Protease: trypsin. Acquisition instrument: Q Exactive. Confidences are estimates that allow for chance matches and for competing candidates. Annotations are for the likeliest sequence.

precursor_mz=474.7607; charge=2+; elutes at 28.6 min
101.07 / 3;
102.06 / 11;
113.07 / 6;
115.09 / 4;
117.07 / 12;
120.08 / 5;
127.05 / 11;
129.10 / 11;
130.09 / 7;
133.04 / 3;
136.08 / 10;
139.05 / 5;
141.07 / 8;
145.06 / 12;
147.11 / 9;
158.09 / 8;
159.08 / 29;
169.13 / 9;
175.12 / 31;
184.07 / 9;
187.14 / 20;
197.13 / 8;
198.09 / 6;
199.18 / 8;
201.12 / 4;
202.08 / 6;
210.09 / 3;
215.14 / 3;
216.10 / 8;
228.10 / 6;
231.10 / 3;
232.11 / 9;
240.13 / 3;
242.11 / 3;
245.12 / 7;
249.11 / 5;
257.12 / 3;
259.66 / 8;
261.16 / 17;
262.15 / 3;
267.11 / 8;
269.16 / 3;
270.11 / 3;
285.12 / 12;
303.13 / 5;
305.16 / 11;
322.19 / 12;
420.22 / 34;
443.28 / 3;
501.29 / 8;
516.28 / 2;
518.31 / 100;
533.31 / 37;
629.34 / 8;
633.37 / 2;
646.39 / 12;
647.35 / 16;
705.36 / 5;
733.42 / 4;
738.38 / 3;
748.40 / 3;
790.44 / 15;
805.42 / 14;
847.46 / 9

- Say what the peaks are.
  175.12 [y1 +R], 262.15 [y2 +S], 420.22 [y4 +GT], 533.31 [y5 +L], 646.39 [y6 +L], 733.42 [y7 +S], 790.44 [y8 +G], 847.46 [y9 +G], 159.08 [b2 +TG], 216.10 [b3 +G], 303.13 [b4 +S], 158.09 [y1-NH3], 245.12 [y2-NH3], 516.28 [y5-NH3], 141.07 [b2-H2O], 198.09 [b3-H2O], 285.12 [b4-H2O]

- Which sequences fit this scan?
  1. TGGSLLGTSR, 0.99
Probably mixed in: GSGTEPVFR/2 at m/z 475.24, with 145.06 [b2], 202.08 [b3], 322.19 [y2], 518.31 [y4], 647.35 [y5], 748.40 [y6], 805.42 [y7]